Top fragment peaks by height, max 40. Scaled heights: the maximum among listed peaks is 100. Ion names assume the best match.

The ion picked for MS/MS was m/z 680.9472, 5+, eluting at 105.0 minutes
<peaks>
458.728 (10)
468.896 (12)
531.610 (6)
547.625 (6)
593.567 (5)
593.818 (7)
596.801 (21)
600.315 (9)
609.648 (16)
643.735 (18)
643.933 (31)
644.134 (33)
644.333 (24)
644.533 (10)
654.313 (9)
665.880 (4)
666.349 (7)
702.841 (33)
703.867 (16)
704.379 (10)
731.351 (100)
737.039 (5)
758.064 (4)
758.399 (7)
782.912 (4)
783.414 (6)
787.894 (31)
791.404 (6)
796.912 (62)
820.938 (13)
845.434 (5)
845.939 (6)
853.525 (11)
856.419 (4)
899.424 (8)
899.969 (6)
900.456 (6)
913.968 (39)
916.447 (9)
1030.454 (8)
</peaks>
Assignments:
916.447  y7+
458.728  y7++
596.801  y9++ +YI
654.313  y10++ +D
702.841  y11++ +P
468.896  y11+++
731.351  y12++ +G
787.894  y13++ +I
856.419  y14++ +H
758.064  y19+++
643.735  y27^5
1030.454  b9+
796.912  b14++
531.610  b14+++
845.434  b15++ +P
913.968  b16++ +H
609.648  b16+++
666.349  b18+++ +IG
737.039  b20+++ +PD
791.404  b21+++ +Y
899.424  y7-NH3+
643.933  y27^5 M+1
644.134  y27^5 M+2
644.333  y27^5 M+3
758.399  y19+++ M+1
845.939  b15++ M+1
Candidates:
1. ADFREPNAEVPRPIPHIGPDYIPTEEERR, fairly confident, 90%
Mods: none
Elemental formula: C150H230N44O47
Theoretical neutral mass: 3399.6960 Da
Mass error: +1.1 ppm
Intensity explained: 82%
From protein: OCIA domain-containing protein 1 (OCIAD1, Q9NX40)
Precursor neutral mass: 3399.700 Da

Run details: Organisms in this study: Homo sapiens and Mus musculus. Digestion: trypsin. MS instrument: Q Exactive.